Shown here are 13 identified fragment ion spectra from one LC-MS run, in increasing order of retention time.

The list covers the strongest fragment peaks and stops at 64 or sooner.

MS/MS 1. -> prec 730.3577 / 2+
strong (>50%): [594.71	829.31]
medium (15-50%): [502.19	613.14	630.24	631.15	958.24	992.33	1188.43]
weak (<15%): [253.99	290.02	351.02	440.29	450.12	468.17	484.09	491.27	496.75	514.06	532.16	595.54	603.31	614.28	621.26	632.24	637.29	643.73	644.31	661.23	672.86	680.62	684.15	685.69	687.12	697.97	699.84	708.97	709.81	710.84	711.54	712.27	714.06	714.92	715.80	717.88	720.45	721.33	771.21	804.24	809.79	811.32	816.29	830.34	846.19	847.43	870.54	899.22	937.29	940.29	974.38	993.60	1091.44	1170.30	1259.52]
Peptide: VTAPVYPTEPDDR
Assignment confidence: high, 99%
Mods: none; Formula: C64H98N16O23; Mass error: +1.2 ppm; Backbone bonds with an ion: 8 of 12
Matched peaks:
- y10^2+, 594.71
- y7, 829.31
- y11^2+, 630.24
- y8, 992.33
- y4, 502.19
- y5-H2O or b6-H2O, 613.14
- b9, 958.24
- y10, 1188.43
- precursor-H2O^2+, 721.33
- y2, 290.02
- y11, 1259.52
- b9-H2O, 940.29
- b5-H2O, 450.12
- y12^2+, 680.62
- y9, 1091.44
- b5, 468.17
- y8^2+, 496.75
- y7 iso1, 830.34

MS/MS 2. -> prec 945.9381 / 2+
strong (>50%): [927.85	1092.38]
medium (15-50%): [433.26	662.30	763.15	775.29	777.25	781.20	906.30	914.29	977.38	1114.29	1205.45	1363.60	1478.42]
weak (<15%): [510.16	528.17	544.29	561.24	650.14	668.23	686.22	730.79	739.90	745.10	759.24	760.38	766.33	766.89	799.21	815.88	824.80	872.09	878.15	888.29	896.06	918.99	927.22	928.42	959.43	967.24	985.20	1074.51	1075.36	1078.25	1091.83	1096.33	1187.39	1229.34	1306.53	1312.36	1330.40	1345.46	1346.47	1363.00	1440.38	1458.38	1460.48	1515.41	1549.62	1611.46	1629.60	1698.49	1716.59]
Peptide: ELVADGTIDAEDTQGNSR
Assignment confidence: high, 99%
Mods: none; Formula: C75H123N23O34; Mass error: +0.7 ppm; Backbone bonds with an ion: 16 of 17
Matched peaks:
- y10, 1092.38
- y7, 777.25
- y9, 977.38
- y13, 1363.60
- y8, 906.30
- y11, 1205.45
- b8-H2O, 781.20
- b11, 1114.29
- y14, 1478.42
- y6, 662.30
- b9, 914.29
- y4, 433.26
- y15^2+, 775.29
- b8, 799.21
- b11-H2O, 1096.33
- b14, 1458.38
- y15, 1549.62
- b12, 1229.34
- b10-H2O, 967.24
- y5, 561.24
- y15-H2O^2+, 766.33
- y16^2+, 824.80
- b16, 1629.60
- b7-H2O, 668.23
- y12, 1306.53
- b14-H2O, 1440.38
- b13-H2O, 1312.36
- b13, 1330.40
- b7, 686.22
- b17, 1716.59
- y7-H2O, 759.24
- b5, 528.17
- y14-H2O, 1460.48
- y13-H2O, 1345.46
- b15, 1515.41
- y5-NH3, 544.29
- y11-H2O, 1187.39
- b5-H2O, 510.16
- y8-H2O, 888.29
- y9-H2O, 959.43
- y14^2+, 739.90

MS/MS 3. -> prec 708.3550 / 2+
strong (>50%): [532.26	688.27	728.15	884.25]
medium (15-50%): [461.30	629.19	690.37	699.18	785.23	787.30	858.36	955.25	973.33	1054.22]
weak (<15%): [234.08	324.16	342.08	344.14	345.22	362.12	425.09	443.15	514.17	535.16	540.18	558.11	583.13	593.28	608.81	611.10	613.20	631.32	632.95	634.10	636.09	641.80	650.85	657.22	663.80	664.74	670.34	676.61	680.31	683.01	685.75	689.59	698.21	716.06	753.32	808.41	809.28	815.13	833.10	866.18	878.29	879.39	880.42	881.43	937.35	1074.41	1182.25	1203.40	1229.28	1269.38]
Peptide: DPETDAVGVAVQSK
Assignment confidence: high, 99%
Mods: none; Formula: C59H98N16O24; Mass error: +1.0 ppm; Backbone bonds with an ion: 13 of 13
Matched peaks:
- y7, 688.27
- b7, 728.15
- b9, 884.25
- y5, 532.26
- precursor-H2O^2+, 699.18
- b10, 955.25
- b6, 629.19
- b11, 1054.22
- y8, 787.30
- y4, 461.30
- y10, 973.33
- y9, 858.36
- b8, 785.23
- y11, 1074.41
- y6, 631.32
- b12, 1182.25
- b4 or y4-H2O, 443.15
- y3, 362.12
- b5, 558.11
- y13^2+, 650.85
- b9-H2O, 866.18
- y3-H2O, 344.14
- b10-H2O, 937.35
- b3, 342.08
- b6-H2O, 611.10
- y2, 234.08
- b3-H2O, 324.16
- b13, 1269.38
- b4-H2O, 425.09
- y7-H2O, 670.34
- b5-H2O, 540.18
- y6-H2O, 613.20
- y12, 1203.40
- y5-H2O, 514.17

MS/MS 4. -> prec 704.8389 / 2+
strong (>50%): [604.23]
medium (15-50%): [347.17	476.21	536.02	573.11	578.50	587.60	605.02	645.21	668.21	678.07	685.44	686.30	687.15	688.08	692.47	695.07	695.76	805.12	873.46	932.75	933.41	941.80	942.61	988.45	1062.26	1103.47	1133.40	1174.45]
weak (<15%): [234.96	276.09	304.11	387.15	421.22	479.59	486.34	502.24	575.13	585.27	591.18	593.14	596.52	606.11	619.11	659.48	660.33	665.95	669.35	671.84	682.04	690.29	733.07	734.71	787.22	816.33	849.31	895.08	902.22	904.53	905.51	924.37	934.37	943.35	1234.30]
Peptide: AYADDGIVQEATR
Assignment confidence: high, 99%
Mods: none; Formula: C59H93N17O23; Mass error: +0.2 ppm; Backbone bonds with an ion: 9 of 12
Matched peaks:
- y5, 604.23
- y8, 873.46
- y4, 476.21
- b9, 933.41
- y10, 1103.47
- y9, 988.45
- precursor-H2O^2+, 695.76
- y3, 347.17
- y11, 1174.45
- y6-NH3, 686.30
- b11, 1133.40
- b5, 536.02
- b10, 1062.26
- b8-H2O, 787.22
- y2, 276.09
- y7, 816.33
- b2, 234.96
- b4, 421.22
- b9 iso1, 934.37
- b6-H2O, 575.13
- b6, 593.14

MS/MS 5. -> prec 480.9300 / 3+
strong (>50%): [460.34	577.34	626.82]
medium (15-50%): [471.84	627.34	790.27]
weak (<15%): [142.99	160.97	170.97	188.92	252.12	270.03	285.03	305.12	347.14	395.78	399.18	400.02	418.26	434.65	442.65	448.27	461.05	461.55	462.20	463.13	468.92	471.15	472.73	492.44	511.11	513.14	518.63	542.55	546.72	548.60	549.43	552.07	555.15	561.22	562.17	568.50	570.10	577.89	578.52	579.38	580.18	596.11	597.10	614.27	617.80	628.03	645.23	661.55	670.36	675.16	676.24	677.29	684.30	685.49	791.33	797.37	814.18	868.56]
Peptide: TSVGIDAIEIHTGK
Assignment confidence: high, 99%
Mods: none; Formula: C62H105N17O22; Mass error: +4.3 ppm; Backbone bonds with an ion: 6 of 13
Matched peaks:
- y12^2+, 626.82
- y11^2+, 577.34
- y13^2+, 670.36
- b2, 188.92
- b3-H2O, 270.03
- y9^2+, 492.44
- y6, 684.30
- y7, 797.37
- y7^2+, 399.18

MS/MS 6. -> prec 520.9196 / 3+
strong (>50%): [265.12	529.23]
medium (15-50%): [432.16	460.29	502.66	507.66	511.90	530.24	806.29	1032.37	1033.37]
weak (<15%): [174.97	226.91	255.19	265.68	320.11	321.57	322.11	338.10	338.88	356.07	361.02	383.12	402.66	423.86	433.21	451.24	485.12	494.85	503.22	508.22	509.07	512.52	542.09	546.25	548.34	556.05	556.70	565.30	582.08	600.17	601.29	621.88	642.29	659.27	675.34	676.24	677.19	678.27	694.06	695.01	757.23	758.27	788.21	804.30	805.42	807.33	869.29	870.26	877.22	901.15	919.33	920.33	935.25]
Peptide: YRPEEEDLPAWR
Assignment confidence: high, 99%
Mods: none; Formula: C70H101N19O22; Mass error: +0.1 ppm; Backbone bonds with an ion: 9 of 11
Matched peaks:
- y4, 529.23
- y4^2+, 265.12
- y4 iso1, 530.24
- b8, 1032.37
- b8-H2O^2+, 507.66
- b7^2+, 460.29
- y3, 432.16
- b6^2+, 402.66
- b5^2+, 338.10
- b7, 919.33
- y2, 361.02
- b2, 320.11
- b11^2+, 694.06
- b6, 804.30
- b9^2+, 565.30
- b7 iso1, 920.33
- y5, 642.29
- y1, 174.97
- b6 iso1, 805.42
- b5, 675.34
- b4, 546.25

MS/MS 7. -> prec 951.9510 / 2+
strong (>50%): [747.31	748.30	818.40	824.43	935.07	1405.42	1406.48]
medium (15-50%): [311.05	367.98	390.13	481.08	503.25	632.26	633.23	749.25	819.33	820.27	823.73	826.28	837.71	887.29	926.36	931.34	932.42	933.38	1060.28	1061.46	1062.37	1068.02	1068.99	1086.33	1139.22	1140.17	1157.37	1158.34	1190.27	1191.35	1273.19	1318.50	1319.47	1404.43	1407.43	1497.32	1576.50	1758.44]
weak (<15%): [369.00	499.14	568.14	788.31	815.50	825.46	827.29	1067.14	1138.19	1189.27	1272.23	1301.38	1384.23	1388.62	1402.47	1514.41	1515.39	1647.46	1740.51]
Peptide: EQAGLSQEELADELNEK
Assignment confidence: high, 99%
Mods: none; Formula: C78H127N21O34; Mass error: +1.1 ppm; Backbone bonds with an ion: 9 of 16
Matched peaks:
- y7, 818.40
- y6, 747.31
- y5, 632.26
- b8-NH3, 826.28
- y3, 390.13
- y8, 931.34
- y4, 503.25
- y16^2+, 887.29
- b3-H2O, 311.05
- b8-NH3 iso1, 827.29
- y14^2+, 788.31
- b6-H2O, 568.14
- b5, 499.14

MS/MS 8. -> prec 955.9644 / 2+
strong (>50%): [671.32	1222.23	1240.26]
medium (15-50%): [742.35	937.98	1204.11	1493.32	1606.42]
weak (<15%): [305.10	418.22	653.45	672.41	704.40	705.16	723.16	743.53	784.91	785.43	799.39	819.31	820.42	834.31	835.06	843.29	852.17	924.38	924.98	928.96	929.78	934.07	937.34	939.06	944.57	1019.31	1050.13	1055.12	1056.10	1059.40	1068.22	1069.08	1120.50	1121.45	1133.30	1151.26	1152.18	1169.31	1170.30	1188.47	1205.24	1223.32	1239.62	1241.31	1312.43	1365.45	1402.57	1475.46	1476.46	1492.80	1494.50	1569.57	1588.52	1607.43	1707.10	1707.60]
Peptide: DTYETLEDTTAPGVITGK
Assignment confidence: high, 99%
Mods: none; Formula: C82H131N19O33; Mass error: -0.7 ppm; Backbone bonds with an ion: 9 of 17
Matched peaks:
- y7, 671.32
- b11-H2O, 1222.23
- b11, 1240.26
- y8, 742.35
- b14, 1493.32
- b15, 1606.42
- b10-H2O, 1151.26
- b10, 1169.31
- y11, 1059.40
- y9, 843.29
- y4, 418.22
- b9, 1068.22
- b7, 852.17
- b11-H2O iso1, 1223.32
- y12, 1188.47
- b11 iso1, 1241.31
- b14-H2O, 1475.46
- b7-H2O, 834.31
- y3, 305.10
- y10, 944.57
- b14 iso1, 1494.50
- b15-H2O, 1588.52
- b6, 723.16
- b6-H2O, 705.16
- y7 iso1, 672.41
- b15 iso1, 1607.43
- b10-H2O iso1, 1152.18
- b16, 1707.60
- b9 iso1, 1069.08
- b14-H2O iso1, 1476.46
- y8 iso1, 743.53

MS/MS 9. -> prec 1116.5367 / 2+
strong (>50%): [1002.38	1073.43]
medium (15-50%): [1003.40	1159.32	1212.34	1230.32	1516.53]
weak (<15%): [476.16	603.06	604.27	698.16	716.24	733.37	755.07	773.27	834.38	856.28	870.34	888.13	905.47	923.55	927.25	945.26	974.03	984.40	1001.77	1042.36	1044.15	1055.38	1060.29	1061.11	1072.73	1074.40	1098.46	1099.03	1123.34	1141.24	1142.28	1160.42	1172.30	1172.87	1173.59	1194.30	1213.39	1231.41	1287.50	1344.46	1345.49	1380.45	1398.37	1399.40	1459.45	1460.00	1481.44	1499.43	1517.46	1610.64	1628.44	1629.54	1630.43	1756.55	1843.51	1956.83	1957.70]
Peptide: VWTSELGDGDVAPATEQSLEK
Assignment confidence: high, 99%
Mods: none; Formula: C96H150N24O37; Mass error: -0.2 ppm; Backbone bonds with an ion: 15 of 20
Matched peaks:
- y9, 1002.38
- y10, 1073.43
- b12, 1230.32
- b11, 1159.32
- b12-H2O, 1212.34
- y9 iso1, 1003.40
- y15, 1516.53
- y10 iso1, 1074.40
- b11-H2O, 1141.24
- b12 iso1, 1231.41
- y13, 1344.46
- b10, 1060.29
- b12-H2O iso1, 1213.39
- y7, 834.38
- y11, 1172.30
- b11 iso1, 1160.42
- y15 iso1, 1517.46
- y16, 1629.54
- b11-H2O iso1, 1142.28
- y6, 733.37
- b14, 1398.37
- b10-H2O, 1042.36
- y14, 1459.45
- y19^2+, 974.03
- b8, 888.13
- b9-H2O, 927.25
- y5, 604.27
- y12, 1287.50
- y9-H2O, 984.40
- b10 iso1, 1061.11
- b9, 945.26
- y13 iso1, 1345.49
- b8-H2O, 870.34
- y18^2+, 923.55
- b5, 603.06
- b16, 1628.44
- b6-H2O, 698.16
- b17, 1756.55
- y4, 476.16
- y16 iso1, 1630.43
- y10-H2O, 1055.38
- b19 iso1, 1957.70
- b14-H2O, 1380.45
- b14 iso1, 1399.40
- b7, 773.27
- b19, 1956.83
- b16-H2O, 1610.64

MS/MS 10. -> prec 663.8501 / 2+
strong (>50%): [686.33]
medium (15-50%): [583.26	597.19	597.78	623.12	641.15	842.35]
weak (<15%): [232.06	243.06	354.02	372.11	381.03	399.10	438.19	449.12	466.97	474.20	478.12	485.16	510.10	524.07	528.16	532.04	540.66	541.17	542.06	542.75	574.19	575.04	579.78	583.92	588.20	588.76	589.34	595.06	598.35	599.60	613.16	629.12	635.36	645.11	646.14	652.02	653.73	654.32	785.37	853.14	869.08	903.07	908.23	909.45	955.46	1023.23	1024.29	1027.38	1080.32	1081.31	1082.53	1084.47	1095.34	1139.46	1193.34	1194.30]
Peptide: EIEIGVPDEIGR
Assignment confidence: high, 99%
Mods: none; Formula: C57H95N15O21; Mass error: +2.2 ppm; Backbone bonds with an ion: 7 of 11
Matched peaks:
- y6, 686.33
- b6, 641.15
- y8, 842.35
- b5-H2O, 524.07
- y9, 955.46
- y7, 785.37
- y10, 1084.47
- b3, 372.11
- b4, 485.16
- b3-H2O, 354.02
- y4, 474.20
- y2, 232.06

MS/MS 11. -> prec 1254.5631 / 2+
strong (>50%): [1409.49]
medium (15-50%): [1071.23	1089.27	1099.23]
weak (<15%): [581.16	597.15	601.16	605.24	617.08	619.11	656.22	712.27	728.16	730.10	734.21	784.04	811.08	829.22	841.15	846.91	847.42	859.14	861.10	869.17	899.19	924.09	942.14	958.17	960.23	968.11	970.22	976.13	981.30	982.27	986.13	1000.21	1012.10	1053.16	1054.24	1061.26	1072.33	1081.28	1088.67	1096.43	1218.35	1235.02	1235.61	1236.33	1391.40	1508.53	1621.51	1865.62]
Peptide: GVIEEDDELVPTDDFDNDLTTR
Assignment confidence: fairly high, 90%
Mods: none; Formula: C105H162N26O45; Mass error: -2.8 ppm; Backbone bonds with an ion: 3 of 21
Matched peaks:
- y12, 1409.49
- b10, 1099.23
- a10, 1071.23
- b10-H2O, 1081.28
- y13, 1508.53
- b9, 1000.21
- a8, 859.14
- a7, 730.10
- y14^2+, 811.08
- y12-H2O, 1391.40

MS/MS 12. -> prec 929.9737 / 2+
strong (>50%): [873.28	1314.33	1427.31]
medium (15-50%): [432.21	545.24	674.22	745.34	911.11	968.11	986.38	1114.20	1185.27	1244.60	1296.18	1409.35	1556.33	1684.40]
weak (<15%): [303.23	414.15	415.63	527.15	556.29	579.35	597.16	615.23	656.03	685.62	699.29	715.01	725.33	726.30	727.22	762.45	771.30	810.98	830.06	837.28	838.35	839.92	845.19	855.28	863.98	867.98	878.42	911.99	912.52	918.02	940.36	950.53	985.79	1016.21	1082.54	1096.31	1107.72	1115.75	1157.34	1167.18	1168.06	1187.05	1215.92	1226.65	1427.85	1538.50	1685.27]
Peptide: SIEATIEELQAEIEQR
Assignment confidence: high, 99%
Mods: none; Formula: C78H131N21O31; Mass error: +0.5 ppm; Backbone bonds with an ion: 9 of 15
Matched peaks:
- b13, 1427.31
- b12, 1314.33
- y7 or b8, 873.28
- b10, 1114.20
- b11, 1185.27
- y8, 986.38
- y6, 745.34
- y3, 432.21
- y4, 545.24
- b15, 1684.40
- b13-H2O, 1409.35
- y5, 674.22
- y10, 1244.60
- b8-H2O or y7-H2O, 855.28
- y2, 303.23
- b14-H2O, 1538.50
- b10-H2O, 1096.31
- y3-H2O, 414.15
- b6, 615.23
- b6-H2O, 597.16
- y10-H2O, 1226.65
- y14^2+, 830.06
- b15 iso1, 1685.27
- y4-H2O, 527.15
- a8, 845.19

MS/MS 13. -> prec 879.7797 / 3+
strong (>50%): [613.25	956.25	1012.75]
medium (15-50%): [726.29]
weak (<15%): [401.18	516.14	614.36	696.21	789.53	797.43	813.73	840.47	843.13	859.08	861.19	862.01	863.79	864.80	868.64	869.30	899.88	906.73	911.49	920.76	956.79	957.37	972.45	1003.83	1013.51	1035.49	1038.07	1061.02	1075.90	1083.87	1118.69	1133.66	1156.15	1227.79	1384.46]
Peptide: GITGQEATDVAIDLLEDVAIPDPER
Assignment confidence: fairly high, 90%
Mods: none; Formula: C113H185N29O43; Mass error: -0.3 ppm; Backbone bonds with an ion: 3 of 24
Matched peaks:
- b20^2+, 1012.75
- b19^2+, 956.25
- y5, 613.25
- y6, 726.29
- b18^2+, 920.76
- y7, 797.43
- b20-H2O^2+, 1003.83
- y5 iso1, 614.36

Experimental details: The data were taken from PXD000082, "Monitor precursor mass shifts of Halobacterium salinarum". The study covers Halobacterium salinarum and Homo sapiens. The sample: strain: NRC-1; material: gas vesicle-depleted cell lysate; medium: complex Halobacterium medium with trace metals (CM+). The digestion used trypsin. These are CID spectra acquired on LTQ Orbitrap. Expect fragment mass errors of up to 0.5 m/z.